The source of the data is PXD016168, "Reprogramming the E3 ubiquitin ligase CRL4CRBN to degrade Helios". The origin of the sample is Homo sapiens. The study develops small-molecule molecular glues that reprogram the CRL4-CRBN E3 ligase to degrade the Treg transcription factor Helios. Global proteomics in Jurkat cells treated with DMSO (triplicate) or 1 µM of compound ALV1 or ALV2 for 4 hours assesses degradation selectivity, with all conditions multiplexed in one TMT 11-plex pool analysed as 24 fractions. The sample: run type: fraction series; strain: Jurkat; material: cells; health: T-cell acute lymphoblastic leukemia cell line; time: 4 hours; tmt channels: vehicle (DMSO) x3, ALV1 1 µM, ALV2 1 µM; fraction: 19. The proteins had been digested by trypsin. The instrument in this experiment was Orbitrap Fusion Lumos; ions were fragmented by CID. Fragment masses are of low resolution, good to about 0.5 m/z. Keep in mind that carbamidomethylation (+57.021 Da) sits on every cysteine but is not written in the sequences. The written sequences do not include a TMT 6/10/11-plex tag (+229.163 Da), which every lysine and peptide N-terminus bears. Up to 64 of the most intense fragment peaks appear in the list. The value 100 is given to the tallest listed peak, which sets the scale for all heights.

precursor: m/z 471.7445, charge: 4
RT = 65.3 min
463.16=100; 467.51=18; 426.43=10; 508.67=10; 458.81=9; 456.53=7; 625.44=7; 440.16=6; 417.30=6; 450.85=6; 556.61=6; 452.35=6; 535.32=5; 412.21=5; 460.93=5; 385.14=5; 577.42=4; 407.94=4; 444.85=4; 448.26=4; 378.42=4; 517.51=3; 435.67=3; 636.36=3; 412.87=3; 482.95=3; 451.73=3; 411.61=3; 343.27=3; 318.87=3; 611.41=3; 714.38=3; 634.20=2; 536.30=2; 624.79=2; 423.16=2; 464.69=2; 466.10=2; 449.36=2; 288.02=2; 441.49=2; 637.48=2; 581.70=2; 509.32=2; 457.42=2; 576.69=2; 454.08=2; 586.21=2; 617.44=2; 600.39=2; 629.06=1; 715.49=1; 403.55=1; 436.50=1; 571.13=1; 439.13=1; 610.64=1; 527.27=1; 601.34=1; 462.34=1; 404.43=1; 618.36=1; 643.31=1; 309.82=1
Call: LPCNHIFHTSCLR - 0.99
PTMs: only the fixed ones
Formula: C79[13C]4H131N24[15N]O21S2
Precursor mass error: -0.4 ppm
Cleavages seen: 6 of 12
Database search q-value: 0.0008
Precursor neutral mass: 1882.949 Da
Marked peaks: 467.51 is precursor-H2O^4, 426.43 is b5^2, 535.32 is y4, 448.26 is y3, 636.36 is y5, 343.27 is b1, 714.38 is b4, 536.30 is y4 M+1, 715.49 is b4 M+1